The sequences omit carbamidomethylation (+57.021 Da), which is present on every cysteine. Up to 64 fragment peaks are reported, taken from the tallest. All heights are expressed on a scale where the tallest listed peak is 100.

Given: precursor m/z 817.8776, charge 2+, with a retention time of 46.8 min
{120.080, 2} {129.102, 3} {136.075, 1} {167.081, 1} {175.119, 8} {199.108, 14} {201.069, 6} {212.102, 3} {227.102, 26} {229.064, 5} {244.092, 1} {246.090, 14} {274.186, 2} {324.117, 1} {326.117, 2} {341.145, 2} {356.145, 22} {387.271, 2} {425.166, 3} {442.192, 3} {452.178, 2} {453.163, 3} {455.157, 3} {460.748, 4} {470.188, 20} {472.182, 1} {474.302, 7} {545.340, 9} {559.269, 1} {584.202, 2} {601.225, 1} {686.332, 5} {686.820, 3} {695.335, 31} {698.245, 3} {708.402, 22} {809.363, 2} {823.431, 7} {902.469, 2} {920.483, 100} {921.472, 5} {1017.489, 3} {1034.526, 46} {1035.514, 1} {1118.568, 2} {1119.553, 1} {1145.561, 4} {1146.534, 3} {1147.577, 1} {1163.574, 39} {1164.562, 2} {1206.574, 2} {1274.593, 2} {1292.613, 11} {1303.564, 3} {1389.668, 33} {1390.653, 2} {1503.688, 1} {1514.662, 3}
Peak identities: {"y1": 175.12, "y2": 274.19, "y3": 387.27, "y4": 474.30, "y5": 545.34, "y6": 708.40, "y7": 823.43, "y8": 920.48, "y8++": 460.75, "y9": 1034.53, "y10": 1163.57, "y11": 1292.61, "y12": 1389.67, "y12++": 695.34, "b2": 246.09, "b4": 472.18, "b5": 601.23, "y8-H2O": 902.47, "y9-NH3": 1017.49, "y10-H2O": 1145.56, "y10-NH3": 1146.53, "y11-H2O": 1274.59, "y12-H2O++": 686.33, "y12-NH3++": 686.82, "b2-NH3": 229.06, "b3-NH3": 326.12, "b4-NH3": 455.16, "b5-NH3": 584.20, "b6-NH3": 698.25, "precursor-NH3++": 809.36, "int PE-CO": 199.11, "int NP": 212.10, "int PE": 227.10, "int EN": 244.09, "int NPE": 341.15, "int PEE": 356.15, "int NPEE": 470.19, "Imm-Y": 136.08}
Interpretation: MNPEENPDYASLVR
Confidence: 0.99
Mods: none | Molecular formula: C69H107N19O25S | Mass error: +0.0 ppm | Explained intensity: 90% | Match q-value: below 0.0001 | Source protein: RNA helicase (SMACR_04342, A0A8S9A3V3) | Protein positions: 2043-2056 | Measured neutral mass: 1633.741 Da | Residues whose order the peaks leave open: M1-N2

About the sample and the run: Biological source: Sordaria macrospora. Sample details: strain: R19027 (wild type); genotype: wild type; genome: PRJNA391581; material: mycelium; time: 7 days; medium: BMM liquid medium; method: trypsin digestion, pH 8. Proteins were proteolysed with trypsin.